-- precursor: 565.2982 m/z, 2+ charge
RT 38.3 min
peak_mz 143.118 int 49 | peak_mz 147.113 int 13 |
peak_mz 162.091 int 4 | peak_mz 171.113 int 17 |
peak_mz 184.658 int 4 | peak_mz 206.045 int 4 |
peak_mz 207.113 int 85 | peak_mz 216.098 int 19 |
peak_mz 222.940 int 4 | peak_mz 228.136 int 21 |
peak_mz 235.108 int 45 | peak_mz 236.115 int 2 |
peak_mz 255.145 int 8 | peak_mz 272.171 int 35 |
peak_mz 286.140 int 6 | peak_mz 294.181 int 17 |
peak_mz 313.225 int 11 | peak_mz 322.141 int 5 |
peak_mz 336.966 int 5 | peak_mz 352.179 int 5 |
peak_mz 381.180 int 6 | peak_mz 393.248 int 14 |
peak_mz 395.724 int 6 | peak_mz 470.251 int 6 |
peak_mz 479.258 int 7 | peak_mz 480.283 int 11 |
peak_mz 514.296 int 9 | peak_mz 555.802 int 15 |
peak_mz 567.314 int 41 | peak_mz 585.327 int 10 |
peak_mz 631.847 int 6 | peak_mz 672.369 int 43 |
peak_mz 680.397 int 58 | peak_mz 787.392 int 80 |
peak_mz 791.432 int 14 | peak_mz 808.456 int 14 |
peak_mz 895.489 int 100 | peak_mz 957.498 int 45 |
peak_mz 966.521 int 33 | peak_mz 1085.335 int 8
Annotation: 147.113 y1; 294.181 y2; 393.248 y3; 480.283 y4; 567.314 y5; 680.397 y6; 808.456 y7; 895.489 y8; 966.521 y9; 235.108 b2; 322.141 b3; 791.432 y7-NH3; 395.724 y7-H2O++; 207.113 a2; 216.098 internal SQ
Leading candidate: YASQLSSVFK
Posterior probability: 99%
Modifications: none; Chemical formula: C52H80N12O16; Theoretical neutral mass: 1128.5815 Da; Error: +0.3 ppm; Matched intensity: 54%; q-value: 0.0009; Stretches of unproven order: none

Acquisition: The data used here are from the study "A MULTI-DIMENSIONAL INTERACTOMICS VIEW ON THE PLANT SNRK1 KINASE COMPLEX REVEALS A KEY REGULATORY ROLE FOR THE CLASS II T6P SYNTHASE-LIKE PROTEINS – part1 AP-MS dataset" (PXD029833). The analysed material came from Arabidopsis thaliana. Peptides were generated by digestion with trypsin.